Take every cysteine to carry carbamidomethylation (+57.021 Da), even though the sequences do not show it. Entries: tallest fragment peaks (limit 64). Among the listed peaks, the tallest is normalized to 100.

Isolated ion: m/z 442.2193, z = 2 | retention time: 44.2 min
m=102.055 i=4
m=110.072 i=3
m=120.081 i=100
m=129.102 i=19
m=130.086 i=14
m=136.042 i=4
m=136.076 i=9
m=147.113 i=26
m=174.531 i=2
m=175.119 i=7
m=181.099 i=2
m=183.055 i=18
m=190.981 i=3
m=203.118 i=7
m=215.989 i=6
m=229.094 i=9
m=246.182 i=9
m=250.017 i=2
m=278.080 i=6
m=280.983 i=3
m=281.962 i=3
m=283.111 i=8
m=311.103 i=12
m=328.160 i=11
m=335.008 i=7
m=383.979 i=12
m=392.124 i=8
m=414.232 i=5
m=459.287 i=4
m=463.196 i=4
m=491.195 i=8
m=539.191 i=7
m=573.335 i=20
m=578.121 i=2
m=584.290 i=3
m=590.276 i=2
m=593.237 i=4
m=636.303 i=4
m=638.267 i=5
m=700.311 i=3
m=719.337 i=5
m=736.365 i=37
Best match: FM[Dioxidation]NNVVK, probable, 90%
Modified residues: dioxidation on M2 | Elemental formula: C38H62N10O12S | Calculated mass: 882.4269 Da | Precursor error: -3.3 ppm | Intensity explained: 72% | Bonds covered: 6 of 6 | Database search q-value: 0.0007 | Protein: D-lactate dehydrogenase [cytochrome] 1, mitochondrial (DLD1, P32891) | Residues: 206-212 | Taxon: Saccharomyces cerevisiae
Labelled peaks: 147.113 is y1; 246.182 is y2; 459.287 is y4; 573.335 is y5; 736.365 is y6; 311.103 is b2; 539.191 is b4; 638.267 is b5; 129.102 is y1-H2O; 130.086 is y1-NH3; 719.337 is y6-NH3; 283.111 is a2; 229.094 is int NN; 278.080 is int M[Dioxidation]N; 328.160 is int NNV; 392.124 is int M[Dioxidation]NN; 491.195 is int M[Dioxidation]NNV; 120.081 is imm F

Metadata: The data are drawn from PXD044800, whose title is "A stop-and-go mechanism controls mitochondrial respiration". In terms of species, the sample is from Saccharomyces cerevisiae. The sample: material: mitochondria. The proteins were cleaved with trypsin. Run on Orbitrap Exploris 480.